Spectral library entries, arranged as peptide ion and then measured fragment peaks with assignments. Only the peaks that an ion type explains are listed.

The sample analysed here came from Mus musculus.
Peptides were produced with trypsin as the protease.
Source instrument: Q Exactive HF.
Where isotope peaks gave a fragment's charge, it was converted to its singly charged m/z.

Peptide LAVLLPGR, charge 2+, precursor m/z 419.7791
mz=143.118 int=23 = int. AV-CO; mz=157.134 int=227 = a2; mz=171.113 int=22 = int. AV
mz=175.119 int=97 = y1; mz=185.128 int=502 = b2; mz=185.165 int=134 = int. VL-CO
mz=213.160 int=175 = int. VL; mz=215.115 int=10 = y2-NH3; mz=284.197 int=208 = b3
mz=312.166 int=193 = y3-NH3; mz=326.243 int=13 = int. VLL; mz=329.193 int=599 = y3
mz=369.286 int=34 = a4; mz=397.282 int=35 = b4; mz=442.278 int=724 = y4
mz=555.361 int=999 = y5; mz=654.430 int=800 = y6; mz=725.466 int=320 = y7
Reliability: firm, 99%

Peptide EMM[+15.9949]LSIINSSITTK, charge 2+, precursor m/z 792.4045
mz=147.113 int=41 = y1; mz=187.144 int=40 = int. IT-CO; mz=197.129 int=26 = int. IT-H2O
mz=215.139 int=75 = int. IT; mz=233.095 int=36 = a2; mz=233.132 int=87 = int. M[+15.9949]L-CO
mz=243.079 int=37 = b2-H2O; mz=261.091 int=34 = b2; mz=261.127 int=42 = int. M[+15.9949]L
mz=279.083 int=31 = int. MM[+15.9949]; mz=349.208 int=110 = y3; mz=390.115 int=999 = b3-H2O
mz=408.126 int=309 = b3; mz=503.200 int=82 = b4-H2O; mz=549.327 int=57 = y5
mz=590.231 int=139 = b5-H2O; mz=636.357 int=148 = y6; mz=750.400 int=465 = y7
mz=760.410 int=79 = parent-CH4SO(2+); mz=863.484 int=783 = y8; mz=976.569 int=405 = y9
mz=1063.601 int=782 = y10; mz=1176.686 int=372 = y11
Reliability: firm, 99%

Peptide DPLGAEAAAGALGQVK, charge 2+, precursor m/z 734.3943
mz=147.113 int=80 = y1; mz=185.092 int=127 = a2; mz=211.144 int=140 = int. PL
mz=213.087 int=234 = b2; mz=326.172 int=141 = b3; mz=383.193 int=386 = b4
mz=426.233 int=91 = a5; mz=431.260 int=211 = y4; mz=454.229 int=150 = b5
mz=583.268 int=109 = b6; mz=672.404 int=255 = y7; mz=743.439 int=117 = y8
mz=814.475 int=459 = y9; mz=885.514 int=144 = y10; mz=1142.615 int=999 = y13
Reliability: firm, 99%